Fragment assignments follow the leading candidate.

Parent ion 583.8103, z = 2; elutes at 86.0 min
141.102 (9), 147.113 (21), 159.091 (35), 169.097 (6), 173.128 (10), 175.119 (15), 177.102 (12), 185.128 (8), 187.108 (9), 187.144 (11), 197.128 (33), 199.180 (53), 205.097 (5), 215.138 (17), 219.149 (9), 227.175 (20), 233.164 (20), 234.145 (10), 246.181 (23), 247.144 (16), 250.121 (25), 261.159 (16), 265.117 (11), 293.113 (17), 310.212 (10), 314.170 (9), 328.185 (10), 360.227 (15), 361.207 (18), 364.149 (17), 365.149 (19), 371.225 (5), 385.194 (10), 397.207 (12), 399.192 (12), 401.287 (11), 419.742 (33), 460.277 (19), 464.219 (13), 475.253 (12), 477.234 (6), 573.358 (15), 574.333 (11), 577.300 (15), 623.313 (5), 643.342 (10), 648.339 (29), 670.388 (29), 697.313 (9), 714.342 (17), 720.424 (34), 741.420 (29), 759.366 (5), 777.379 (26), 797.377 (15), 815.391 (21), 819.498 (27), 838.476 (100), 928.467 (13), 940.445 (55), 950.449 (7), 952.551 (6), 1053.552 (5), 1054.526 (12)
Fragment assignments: 147.113 (y1 +K), 250.121 (y2 +C), 365.149 (y3 +D), 464.219 (y4 +V), 577.300 (y5 +L), 648.339 (y6 +A), 777.379 (y7 +E), 940.445 (y8 +Y), 227.175 (b2 +LL), 759.366 (y7-H2O), 199.180 (a2), 314.170 (internal EAL), 328.185 (internal LVD), 364.149 (internal YEA), 477.234 (internal LYEA)
Ranking:
- LLYEALVDCK	0.99
Calculated mass: 1165.6053 Da
Precursor error: +0.6 ppm
Matched intensity: 28%
Protein: Eukaryotic translation initiation factor 3 subunit M (Eif3m, A6HNV6)
Location: 167-176
Species: Rattus norvegicus

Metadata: Species sampled: Rattus norvegicus. Experimental condition: material: beta cell line (insulinoma cells); extract: anti-FLAG co-immunoprecipitate, on-bead tryptic digest. Peptides were generated by digestion with trypsin. Instrument: Q Exactive (fragmentation by HCD).